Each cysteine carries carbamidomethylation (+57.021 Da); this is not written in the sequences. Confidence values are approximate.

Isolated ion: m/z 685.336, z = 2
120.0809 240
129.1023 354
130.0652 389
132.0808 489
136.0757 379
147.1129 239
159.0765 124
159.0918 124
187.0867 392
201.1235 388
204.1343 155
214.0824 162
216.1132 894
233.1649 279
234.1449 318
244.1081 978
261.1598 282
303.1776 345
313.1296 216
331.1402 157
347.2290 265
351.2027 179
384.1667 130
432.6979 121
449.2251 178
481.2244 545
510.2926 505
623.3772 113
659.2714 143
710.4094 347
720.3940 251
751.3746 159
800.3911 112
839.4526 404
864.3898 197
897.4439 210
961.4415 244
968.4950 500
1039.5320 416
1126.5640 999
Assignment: GWSAEESIYLSK
Certainty: very high
Molecular formula: C62H92N14O21
Calculated monoisotopic mass: 1368.6561 Da
Bond coverage: 10 of 11
Protein: NADPH dehydrogenase (namA, A0AA86DXK0)
Residues: 227-238
Taxon: Sulfurospirillum multivorans
Neutral mass: 1368.657 Da
Order taken from the database: G1-W2
Interpreted peaks: 1126.5640 (y10), 244.1081 (b2), 216.1132 (a2), 510.2926 (y4), 968.4950 (y8), 1039.5320 (y9), 839.4526 (y7), 201.1235 (internal-SI), 136.0757 (immonium Y), 129.1023 (y1-H2O), 710.4094 (y6), 234.1449 (y2), 347.2290 (y3), 147.1129 (y1), 313.1296 (b3-H2O), 331.1402 (b3), 384.1667 (b4-H2O), 159.0765 (internal-SA), 159.0918 (immonium W), 623.3772 (y5)

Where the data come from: The study's record names Sulfurospirillum multivorans and Sulfurospirillum cavolei NBRC 109482. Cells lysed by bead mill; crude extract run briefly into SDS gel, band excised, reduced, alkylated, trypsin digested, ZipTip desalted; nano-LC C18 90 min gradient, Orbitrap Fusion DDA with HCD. Recorded for this sample: material: cells; extract: crude extract, short SDS gel cleanup. Digestion: trypsin. Fragment spectra were generated by HCD and measured on Orbitrap Fusion.